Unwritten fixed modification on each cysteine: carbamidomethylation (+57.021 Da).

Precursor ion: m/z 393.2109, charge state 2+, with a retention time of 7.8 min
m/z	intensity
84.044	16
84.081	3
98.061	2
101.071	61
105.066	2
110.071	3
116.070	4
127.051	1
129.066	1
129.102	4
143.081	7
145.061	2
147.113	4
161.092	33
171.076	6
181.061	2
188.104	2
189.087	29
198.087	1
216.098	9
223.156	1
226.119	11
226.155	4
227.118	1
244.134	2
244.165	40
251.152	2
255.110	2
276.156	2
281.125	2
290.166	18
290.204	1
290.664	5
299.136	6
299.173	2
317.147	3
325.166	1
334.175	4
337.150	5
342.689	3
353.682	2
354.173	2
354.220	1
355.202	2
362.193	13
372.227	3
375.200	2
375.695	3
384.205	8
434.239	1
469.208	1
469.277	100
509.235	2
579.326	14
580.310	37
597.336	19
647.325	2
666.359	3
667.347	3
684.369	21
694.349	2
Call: TSQPQPK (confidence 99%)
Modified residues: none; Molecular formula: C33H56N10O12; Share of listed intensity explained: 81%
Explained peaks:
84.044	16	immonium Q-NH3
84.081	3	immonium K-NH3
98.061	2	unassigned
101.071	61	immonium Q
105.066	2	unassigned
110.071	3	unassigned
116.070	4	unassigned
127.051	1	unassigned
129.066	1	unassigned
129.102	4	y1-H2O
143.081	7	unassigned
145.061	2	unassigned
147.113	4	y1
161.092	33	a2
171.076	6	b2-H2O
181.061	2	unassigned
188.104	2	int(SQ-CO)
189.087	29	b2
198.087	1	int(SQ-H2O)
216.098	9	int(SQ)
223.156	1	unassigned
226.119	11	int(QP)
226.155	4	y2-H2O
227.118	1	unassigned
244.134	2	unassigned
244.165	40	y2
251.152	2	unassigned
255.110	2	unassigned
276.156	2	unassigned
281.125	2	unassigned
290.166	18	unassigned
290.204	1	unassigned
290.664	5	y5-NH3++
299.136	6	b3-H2O
299.173	2	y5++
317.147	3	b3
325.166	1	unassigned
334.175	4	y6-NH3++
337.150	5	unassigned
342.689	3	y6++
353.682	2	unassigned
354.173	2	unassigned
354.220	1	unassigned
355.202	2	y3-NH3
362.193	13	unassigned
372.227	3	y3
375.200	2	unassigned
375.695	3	unassigned
384.205	8	precursor-H2O++
434.239	1	unassigned
469.208	1	unassigned
469.277	100	y4
509.235	2	unassigned
579.326	14	unassigned
580.310	37	y5-NH3
597.336	19	y5
647.325	2	unassigned
666.359	3	y6-H2O
667.347	3	y6-NH3
684.369	21	y6
694.349	2	unassigned

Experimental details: In terms of species, the sample is from Mus musculus. The study asks whether lineage-specific repressors such as PROX1 actively suppress alternative cell fates to safeguard hepatocyte identity and prevent liver cancer. For the proteomics part, PROX1 was immunoprecipitated from nuclear lysates of mouse liver and hippocampus, with control IgG pull-downs, to identify PROX1 interaction partners. Recorded for this sample: strain: C57BL/6N; extract: nuclear lysate immunoprecipitation. The peptides result from digestion with trypsin. Note that the data were acquired on Orbitrap Exploris 480 with HCD fragmentation.